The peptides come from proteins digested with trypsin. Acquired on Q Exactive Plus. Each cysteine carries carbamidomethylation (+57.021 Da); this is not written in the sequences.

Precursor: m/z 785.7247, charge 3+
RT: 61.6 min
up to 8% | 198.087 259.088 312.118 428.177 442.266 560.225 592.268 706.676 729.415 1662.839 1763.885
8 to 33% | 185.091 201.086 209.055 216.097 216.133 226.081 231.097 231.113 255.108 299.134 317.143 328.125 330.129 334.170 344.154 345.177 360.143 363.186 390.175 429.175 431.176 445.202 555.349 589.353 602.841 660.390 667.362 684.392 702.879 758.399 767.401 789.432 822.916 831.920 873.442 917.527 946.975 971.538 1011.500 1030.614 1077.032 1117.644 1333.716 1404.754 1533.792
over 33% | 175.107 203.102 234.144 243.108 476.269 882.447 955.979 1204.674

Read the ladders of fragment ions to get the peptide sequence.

The precursor's neutral mass is 2354.152 Da, given m/z 785.7247 and charge 3+.

y series, read from the C-terminus, beginning at water plus a proton (19.018):
y2 234.144: +215.126 = a gap that could be K + S
y3 363.186: +129.042 = E
y4 476.269: +113.083 = L/I
y5 589.353: +113.084 = L/I
y6 660.390: +71.037 = A
y7 789.432: +129.042 = E
y8 917.527: +128.095 = K
y9 1030.614: +113.087 = L/I
y10 1117.644: +87.030 = S
y11 1204.674: +87.030 = S
y12 1333.716: +129.042 = E
y13 1404.754: +71.038 = A
y14 1533.792: +129.038 = E
y15 1662.839: +129.047 = E
y16 1763.885: +101.046 = T
Mass difference, last y ion to MH+: 591.27 = a gap that this step does not resolve

The b ions, taken from the N-terminus, build up from a proton (1.007):
b2 203.102: +202.095 = a gap that could be A + M, or T + T
b3 317.143: +114.041 = N
b4 445.202: +128.059 = Q
b5 592.268: +147.066 = F

Reading, N- to C-terminus: [202.095 Da]NQFTEEAESSLKEALLE[215.126 Da] (unresolved stretches are given as masses). Each L may be isoleucine.

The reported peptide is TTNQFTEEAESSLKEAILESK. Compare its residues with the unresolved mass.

202.095 = TT (calculated 202.095)
215.126 = SK (calculated 215.127)
The whole peptide comes to 2354.149 Da, against 2354.152 measured.

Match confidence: 99%
Identified fragments:
175.107 → a2
185.091 → b2-H2O
198.087 → TN-H2O internal
201.086 → EA internal
203.102 → b2
216.097 → TN internal
216.133 → y2-H2O
231.097 → TE internal
234.144 → y2
243.108 → NQ internal
299.134 → b3-H2O
312.118 → EEA-H2O internal
317.143 → b3
330.129 → EEA internal
344.154 → TNQ internal
345.177 → y3-H2O
363.186 → y3
390.175 → NQF internal
428.177 → b4-NH3
431.176 → TEEA internal
442.266 → LKEA internal
445.202 → b4
476.269 → y4
589.353 → y5
592.268 → b5
602.841 → y11++
660.390 → y6
667.362 → y12++
702.879 → y13++
758.399 → y14-H2O++
767.401 → y14++
789.432 → y7
822.916 → y15-H2O++
831.920 → y15++
873.442 → y16-H2O++
882.447 → y16++
917.527 → y8
946.975 → y17-H2O++
955.979 → y17++
1011.500 → y18-NH3++
1030.614 → y9
1077.032 → y19++
1117.644 → y10
1204.674 → y11
1333.716 → y12
1404.754 → y13
1533.792 → y14
1662.839 → y15
1763.885 → y16